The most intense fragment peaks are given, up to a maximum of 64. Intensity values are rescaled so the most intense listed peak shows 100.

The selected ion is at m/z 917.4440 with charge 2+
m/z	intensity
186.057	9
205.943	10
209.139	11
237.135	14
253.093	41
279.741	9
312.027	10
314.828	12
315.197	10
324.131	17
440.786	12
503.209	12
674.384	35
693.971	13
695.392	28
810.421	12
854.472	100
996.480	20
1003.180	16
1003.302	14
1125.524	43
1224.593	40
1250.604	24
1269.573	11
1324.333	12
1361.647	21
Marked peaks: 674.384 -> y6; 1250.604 -> y11; 253.093 -> b2; 324.131 -> b3
Call: HDAFLTTQMDGTVIER
Confidence in the match: 90%
Monoisotopic mass: 1832.8727 Da
Error: +0.4 ppm
Share of listed intensity explained: 21%
Bonds covered: 4 of 15
Protein match: Glutamine synthetase (glnA, Q8KCK4)
Location: 84-99
Neutral mass: 1832.873 Da

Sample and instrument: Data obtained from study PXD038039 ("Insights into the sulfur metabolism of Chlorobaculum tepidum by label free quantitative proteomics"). Sample: Chlorobaculum tepidum TLS. Sample conditions: material: whole cell lysate; time: 40 hours post incubation. Protein cleavage by trypsin. Peptides were fragmented with HCD.